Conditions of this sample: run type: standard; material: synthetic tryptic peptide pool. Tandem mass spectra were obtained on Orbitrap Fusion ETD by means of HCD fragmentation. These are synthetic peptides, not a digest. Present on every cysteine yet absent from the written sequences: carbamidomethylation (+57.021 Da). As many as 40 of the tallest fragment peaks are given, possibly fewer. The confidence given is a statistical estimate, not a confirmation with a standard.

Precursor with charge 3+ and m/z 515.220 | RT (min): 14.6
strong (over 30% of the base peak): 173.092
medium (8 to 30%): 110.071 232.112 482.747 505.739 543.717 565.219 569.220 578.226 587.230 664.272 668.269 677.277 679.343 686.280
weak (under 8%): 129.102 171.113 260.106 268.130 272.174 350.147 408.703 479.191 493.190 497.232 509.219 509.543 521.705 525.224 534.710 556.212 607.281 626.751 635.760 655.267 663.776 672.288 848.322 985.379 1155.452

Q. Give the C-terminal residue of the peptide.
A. Residue: glycine (G).

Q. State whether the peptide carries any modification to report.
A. Nope.

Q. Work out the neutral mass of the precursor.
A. Neutral mass: 1542.638 Da; formula: (m/z − 1.00728) × 3.

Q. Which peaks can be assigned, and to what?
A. 173.092 y2; 260.106 b2; 525.224 b4; 848.322 b6; 985.379 b7; 493.190 b7++; 543.717 b8++; 587.230 b9++; 635.760 b10++; 686.280 b11++; 534.710 b8-H2O++; 1155.452 b9-H2O; 578.226 b9-H2O++; 626.751 b10-H2O++; 677.277 b11-H2O++; 232.112 a2; 497.232 a4; 509.219 precursor-H2O+++; 509.543 precursor-NH3+++; 110.071 immonium H

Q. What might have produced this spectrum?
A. CVQHYCHTSPTPG
Conf.: confident, 99%